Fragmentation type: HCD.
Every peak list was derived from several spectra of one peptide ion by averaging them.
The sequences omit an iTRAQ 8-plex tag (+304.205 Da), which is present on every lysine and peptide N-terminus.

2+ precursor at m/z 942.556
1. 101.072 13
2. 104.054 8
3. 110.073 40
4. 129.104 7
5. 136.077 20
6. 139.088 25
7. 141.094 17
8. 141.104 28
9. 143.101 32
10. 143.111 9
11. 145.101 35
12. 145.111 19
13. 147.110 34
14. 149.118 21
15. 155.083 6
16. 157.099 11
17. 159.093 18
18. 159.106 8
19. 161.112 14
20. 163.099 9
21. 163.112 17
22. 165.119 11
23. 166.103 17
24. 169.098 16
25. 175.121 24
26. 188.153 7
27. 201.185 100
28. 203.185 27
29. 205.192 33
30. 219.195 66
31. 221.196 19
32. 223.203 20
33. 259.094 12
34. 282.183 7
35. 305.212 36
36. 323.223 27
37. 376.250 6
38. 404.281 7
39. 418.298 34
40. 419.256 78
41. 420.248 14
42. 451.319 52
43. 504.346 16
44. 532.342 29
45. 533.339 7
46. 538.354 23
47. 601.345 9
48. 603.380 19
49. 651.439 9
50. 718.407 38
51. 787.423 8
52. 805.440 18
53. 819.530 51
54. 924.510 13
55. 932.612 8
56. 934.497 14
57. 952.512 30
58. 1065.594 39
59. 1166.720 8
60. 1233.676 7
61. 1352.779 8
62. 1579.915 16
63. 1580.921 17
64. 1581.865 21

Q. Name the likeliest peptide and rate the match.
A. NIADSFLPALSK
Match probability: 99%

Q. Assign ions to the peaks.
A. 282.18 -> LPA internal; 305.21 -> cleaved tag; 419.26 -> b1; 451.32 -> y1; 504.35 -> a2; 532.34 -> b2; 533.34 -> b2 iso1; 538.35 -> y2; 603.38 -> b3; 651.44 -> y3; 718.41 -> b4; 787.42 -> b5-H2O; 805.44 -> b5; 819.53 -> y5; 924.51 -> a6; 932.61 -> y6; 934.50 -> b6-H2O; 952.51 -> b6; 1065.59 -> b7; 1166.72 -> y8; 1233.68 -> b9; 1352.78 -> y10

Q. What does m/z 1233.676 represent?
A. Ion b9 is the peak at m/z 1233.676: the first 9 residues (NIADSFLPA), charge 1+.